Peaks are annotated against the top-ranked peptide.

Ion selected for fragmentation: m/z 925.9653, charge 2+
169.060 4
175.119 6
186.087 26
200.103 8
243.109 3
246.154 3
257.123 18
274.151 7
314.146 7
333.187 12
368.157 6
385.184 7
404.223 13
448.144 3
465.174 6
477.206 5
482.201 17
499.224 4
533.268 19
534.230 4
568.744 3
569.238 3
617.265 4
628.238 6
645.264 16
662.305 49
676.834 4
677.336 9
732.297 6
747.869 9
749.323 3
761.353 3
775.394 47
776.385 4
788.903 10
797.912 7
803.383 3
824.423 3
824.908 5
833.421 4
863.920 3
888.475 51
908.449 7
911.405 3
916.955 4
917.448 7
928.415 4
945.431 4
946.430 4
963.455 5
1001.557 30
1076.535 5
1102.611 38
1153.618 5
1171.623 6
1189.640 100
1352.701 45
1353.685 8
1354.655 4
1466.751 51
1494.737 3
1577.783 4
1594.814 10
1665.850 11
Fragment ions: 175.12 y1 +R; 246.15 y2 +A; 333.19 y3 +S; 404.22 y4 +A; 533.27 y5 +E; 662.31 y6 +E; 775.39 y7 +L; 888.48 y8 +L; 1001.56 y9 +L; 1102.61 y10 +T; 1352.70 y12 +YS; 1466.75 y13 +N; 1594.81 y14 +Q; 797.91 y14^2; 1665.85 y15 +A; 833.42 y15^2; 186.09 b2 +GQ; 257.12 b3 +A; 385.18 b4 +Q; 499.22 b5 +N; 749.32 b7 +YS; 963.46 b9 +TL; 1076.54 b10 +L; 1189.64 b11 +L; 1577.78 y14-NH3; 788.90 y14-H2O^2; 824.42 y15-H2O^2; 824.91 y15-NH3^2; 169.06 b2-NH3; 368.16 b4-NH3; 482.20 b5-NH3; 645.26 b6-NH3; 732.30 b7-NH3; 945.43 b9-H2O; 946.43 b9-NH3; 1171.62 b11-H2O; 916.96 p-H2O^2; 917.45 p-NH3^2; 200.10 int QA; 243.11 int QN; 314.15 int AQN; 477.21 int AQNY
Leading candidate: GQAQNYSTLLLEEASAR, 99%
Modifications: none | Monoisotopic mass: 1849.9170 Da | Precursor error: -0.5 ppm | Intensity explained: 87% | Bond coverage: 14 of 16 | Precursor neutral mass: 1849.916 Da | Stretches of unproven order: G1-Q2, Y6-S7

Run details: The data were collected using HCD fragmentation. These are synthetic peptides, not a digest.